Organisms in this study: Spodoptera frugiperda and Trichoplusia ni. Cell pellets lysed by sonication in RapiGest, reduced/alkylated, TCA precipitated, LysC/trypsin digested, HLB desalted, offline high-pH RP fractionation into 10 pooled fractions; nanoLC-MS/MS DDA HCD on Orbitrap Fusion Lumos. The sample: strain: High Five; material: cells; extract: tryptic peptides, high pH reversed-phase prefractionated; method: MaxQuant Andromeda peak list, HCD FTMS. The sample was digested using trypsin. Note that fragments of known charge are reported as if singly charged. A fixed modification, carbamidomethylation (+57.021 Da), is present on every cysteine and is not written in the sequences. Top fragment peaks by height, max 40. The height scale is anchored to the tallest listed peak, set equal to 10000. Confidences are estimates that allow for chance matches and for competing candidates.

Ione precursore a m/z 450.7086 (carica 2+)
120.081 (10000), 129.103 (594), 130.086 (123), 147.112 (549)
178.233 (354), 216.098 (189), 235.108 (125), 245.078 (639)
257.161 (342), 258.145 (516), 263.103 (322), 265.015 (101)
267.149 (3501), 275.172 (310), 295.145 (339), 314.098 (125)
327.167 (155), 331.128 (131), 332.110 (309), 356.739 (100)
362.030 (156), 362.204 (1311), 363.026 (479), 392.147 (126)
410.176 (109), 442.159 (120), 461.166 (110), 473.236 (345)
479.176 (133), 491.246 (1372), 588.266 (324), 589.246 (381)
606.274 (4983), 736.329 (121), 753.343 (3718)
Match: FFDESQK, probability 99%
PTMs: none
Calculated mass: 899.4025 Da
Cleavages seen: 6 of 6
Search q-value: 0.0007
From protein: Protein KRI1 homolog (LOC113501963, A0A7E5WEH8)
Location: 97-103
Precursor neutral mass: 899.403 Da
Annotation: 120.081 imm(F), 606.274 y_5, 753.343 y_6, 267.149 a_2, 491.246 y_4, 362.204 y_3, 245.078 int. DE, 129.103 y_1-18, 147.112 y_1, 258.145 y_2-17, 589.246 y_5-17, 473.236 y_4-18, 257.161 y_2-18, 295.145 b_2, 588.266 y_5-18, 263.103 int. FD, 275.172 y_2, 332.110 int. DES, 216.098 int. SQ, 479.176 int. FDES, 392.147 int. FDE, 235.108 int. FD-28, 314.098 int. DES-18, 130.086 y_1-17, 410.176 b_3